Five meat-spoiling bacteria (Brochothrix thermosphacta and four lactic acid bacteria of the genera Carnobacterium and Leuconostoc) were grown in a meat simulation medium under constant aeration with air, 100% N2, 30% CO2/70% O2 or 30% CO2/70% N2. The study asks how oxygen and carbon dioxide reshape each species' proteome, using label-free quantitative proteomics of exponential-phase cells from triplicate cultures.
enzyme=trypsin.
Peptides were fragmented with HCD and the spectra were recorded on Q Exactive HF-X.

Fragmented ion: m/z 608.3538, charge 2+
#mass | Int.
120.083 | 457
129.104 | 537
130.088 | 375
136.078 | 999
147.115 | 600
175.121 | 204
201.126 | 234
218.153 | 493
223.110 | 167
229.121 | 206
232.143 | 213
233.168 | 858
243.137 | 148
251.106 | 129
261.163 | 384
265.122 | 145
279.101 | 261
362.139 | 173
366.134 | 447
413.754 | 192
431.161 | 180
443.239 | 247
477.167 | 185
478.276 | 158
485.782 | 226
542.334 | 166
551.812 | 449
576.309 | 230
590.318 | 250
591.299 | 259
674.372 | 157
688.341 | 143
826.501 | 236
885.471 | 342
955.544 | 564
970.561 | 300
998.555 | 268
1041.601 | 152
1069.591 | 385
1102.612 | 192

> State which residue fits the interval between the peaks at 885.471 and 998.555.
A difference of 113.084 is observed; it matches leucine or isoleucine (L/I), residue mass 113.084.

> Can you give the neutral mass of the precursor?
M = (m/z − 1.00728) × 2 = 1214.693 Da.

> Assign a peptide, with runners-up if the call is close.
LFEQRPNIAK
ID confidence: 99%

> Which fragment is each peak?
147.12 y1, 218.15 y2, 542.33 y5, 826.50 y7, 413.75 y7^2, 955.54 y8, 478.28 y8^2, 1102.61 y9, 551.81 y9^2, 261.16 b2, 674.37 b5, 885.47 b7, 443.24 b7^2, 998.56 b8, 1069.59 b9, 129.10 y1-H2O, 130.09 y1-NH3, 201.13 y2-NH3, 233.17 a2, 970.56 a8, 1041.60 a9, 120.08 F immonium

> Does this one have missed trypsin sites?
No, none.

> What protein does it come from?
Glutamyl-tRNA(Gln) amidotransferase subunit A (gatA, A0AB35G2T6, Leuconostoc gelidum), residues 477 to 486; number of other genes with the same peptide: 1.